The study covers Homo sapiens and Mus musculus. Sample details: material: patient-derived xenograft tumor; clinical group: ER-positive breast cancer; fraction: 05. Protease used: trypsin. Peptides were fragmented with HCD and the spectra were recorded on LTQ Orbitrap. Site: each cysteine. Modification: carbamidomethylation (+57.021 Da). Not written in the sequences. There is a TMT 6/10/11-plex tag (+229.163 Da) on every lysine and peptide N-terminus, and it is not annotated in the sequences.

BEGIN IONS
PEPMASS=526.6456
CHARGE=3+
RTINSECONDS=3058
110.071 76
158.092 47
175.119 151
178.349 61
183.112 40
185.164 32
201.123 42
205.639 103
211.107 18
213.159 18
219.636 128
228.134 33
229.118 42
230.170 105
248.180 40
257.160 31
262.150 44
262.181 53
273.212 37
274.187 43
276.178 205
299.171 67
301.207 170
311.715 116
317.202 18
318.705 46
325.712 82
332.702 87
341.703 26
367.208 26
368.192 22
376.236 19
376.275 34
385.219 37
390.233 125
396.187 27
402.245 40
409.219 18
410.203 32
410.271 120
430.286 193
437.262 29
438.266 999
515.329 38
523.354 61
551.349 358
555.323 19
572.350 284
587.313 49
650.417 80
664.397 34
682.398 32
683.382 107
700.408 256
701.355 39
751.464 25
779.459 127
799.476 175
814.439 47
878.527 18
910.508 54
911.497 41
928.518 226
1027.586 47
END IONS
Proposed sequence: AHLVEVQGLQVR, 99%
Modifications: only the fixed ones; Elemental formula: C67[13C]4H121N20[15N]O19; Error: -6.5 ppm; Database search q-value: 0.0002; Protein match: Neurabin-1 (PPP1R9A, Q9ULJ8); Protein positions: 798-809; Organism: Homo sapiens; Neutral mass: 1576.915 Da
Fragment ions:
438.266 → b2
551.349 → b3
572.350 → y5
700.408 → y6
928.518 → y8
276.178 → b3++
799.476 → y7
301.207 → b1
175.119 → y1
219.636 → b2++
779.459 → b5
390.233 → b5++
410.271 → a2
683.382 → y6-NH3
230.170 → whole tag
325.712 → b4++
650.417 → b4
110.071 → imm H
299.171 → int QGL
523.354 → a3
910.508 → y8-H2O
158.092 → y1-NH3
1027.586 → y9
274.187 → y2
201.123 → int VE-CO
229.118 → int VE
911.497 → y8-NH3
402.245 → y3
515.329 → y4
273.212 → a1
385.219 → y3-NH3
228.134 → int VQ
185.164 → int LV-CO
257.160 → y2-NH3
751.464 → a5
555.323 → y5-NH3
211.107 → int VE-H2O
213.159 → int LV
878.527 → b6